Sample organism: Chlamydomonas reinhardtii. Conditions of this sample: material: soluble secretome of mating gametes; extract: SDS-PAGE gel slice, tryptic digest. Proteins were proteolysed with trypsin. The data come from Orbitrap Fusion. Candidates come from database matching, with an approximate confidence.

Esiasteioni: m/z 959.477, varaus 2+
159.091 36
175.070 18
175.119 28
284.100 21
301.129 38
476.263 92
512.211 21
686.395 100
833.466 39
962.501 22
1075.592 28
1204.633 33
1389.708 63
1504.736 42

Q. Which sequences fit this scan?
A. WNLDGQELEFPLPFGR 99%

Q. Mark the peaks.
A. 159.09 -> imm. W, 175.12 -> y1+, 284.10 -> b2-NH3+, 301.13 -> b2+, 476.26 -> y4+, 512.21 -> b4-NH3+, 686.40 -> y6+, 833.47 -> y7+, 962.50 -> y8+, 1075.59 -> y9+, 1204.63 -> y10+, 1389.71 -> y12+, 1504.74 -> y13+

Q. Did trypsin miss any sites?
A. Count: 0.